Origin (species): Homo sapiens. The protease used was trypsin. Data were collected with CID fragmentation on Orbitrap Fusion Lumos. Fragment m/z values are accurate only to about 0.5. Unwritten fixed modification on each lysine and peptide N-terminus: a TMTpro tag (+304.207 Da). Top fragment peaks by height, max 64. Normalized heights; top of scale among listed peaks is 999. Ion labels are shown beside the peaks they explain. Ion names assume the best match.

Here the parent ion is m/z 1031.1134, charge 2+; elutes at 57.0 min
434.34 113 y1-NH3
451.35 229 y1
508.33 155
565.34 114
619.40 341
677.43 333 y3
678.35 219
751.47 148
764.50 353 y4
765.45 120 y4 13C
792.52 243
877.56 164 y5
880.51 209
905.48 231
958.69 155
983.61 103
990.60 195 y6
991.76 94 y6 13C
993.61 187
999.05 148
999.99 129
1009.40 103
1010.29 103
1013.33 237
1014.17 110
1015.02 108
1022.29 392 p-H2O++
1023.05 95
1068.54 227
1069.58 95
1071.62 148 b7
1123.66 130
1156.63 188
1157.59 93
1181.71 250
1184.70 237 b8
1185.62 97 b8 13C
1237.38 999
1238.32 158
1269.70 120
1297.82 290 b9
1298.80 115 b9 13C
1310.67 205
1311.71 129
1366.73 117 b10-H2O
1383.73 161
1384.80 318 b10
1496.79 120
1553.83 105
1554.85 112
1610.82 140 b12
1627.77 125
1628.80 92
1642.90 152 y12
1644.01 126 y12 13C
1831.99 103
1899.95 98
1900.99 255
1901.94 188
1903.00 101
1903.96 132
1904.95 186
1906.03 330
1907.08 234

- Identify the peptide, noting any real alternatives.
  {"NPSINQILLSPEK": "confident, 99%"}

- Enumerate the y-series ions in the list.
  y1, y3, y4, y5, y6 and y12.

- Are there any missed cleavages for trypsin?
  Zero.